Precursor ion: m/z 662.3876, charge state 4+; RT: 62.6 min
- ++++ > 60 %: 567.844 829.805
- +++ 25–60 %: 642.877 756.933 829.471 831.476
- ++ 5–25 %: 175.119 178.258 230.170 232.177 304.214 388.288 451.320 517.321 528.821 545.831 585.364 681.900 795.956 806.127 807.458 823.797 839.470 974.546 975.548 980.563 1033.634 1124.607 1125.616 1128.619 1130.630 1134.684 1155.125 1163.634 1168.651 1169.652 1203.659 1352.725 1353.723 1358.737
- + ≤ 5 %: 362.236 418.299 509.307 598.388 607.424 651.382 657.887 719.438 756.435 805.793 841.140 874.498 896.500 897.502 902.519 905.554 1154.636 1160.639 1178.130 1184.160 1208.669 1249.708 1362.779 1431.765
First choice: [TMTpro]-GFK[TMTpro]DLDLDTPSIEK[TMTpro]R
Conf.: 0.99
Molecular formula: C100[13C]21H199N23[15N]6O35 | Mass error: +0.1 ppm | Backbone bonds with an ion: 10 of 14 | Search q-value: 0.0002 | From protein: Ryanodine receptor 2 (Ryr2, E9Q401) | Protein positions: 2905-2919 | Organism: Mus musculus | Order taken from the database: K3-D4, P10-E13
What each peak is:
567.844  y7++
756.933  b8++
642.877  b6++
528.821  b4++
681.900  y9++
304.214  y2++
1033.634  y6
175.119  y1
1134.684  y7
807.458  b9++
517.321  y6++
795.956  y11++
585.364  b5++
719.438  y3-NH3
509.307  b2
1249.708  y8
607.424  y2
362.236  b1
657.887  precursor-H2O++++

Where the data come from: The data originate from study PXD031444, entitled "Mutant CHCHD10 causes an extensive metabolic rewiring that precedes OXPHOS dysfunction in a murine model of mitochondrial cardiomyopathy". The sample material stems from Mus musculus. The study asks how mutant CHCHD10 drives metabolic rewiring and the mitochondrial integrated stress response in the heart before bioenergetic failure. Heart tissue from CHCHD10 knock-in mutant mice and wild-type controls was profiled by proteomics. Protease used: trypsin. Setup: Orbitrap Fusion Lumos, HCD.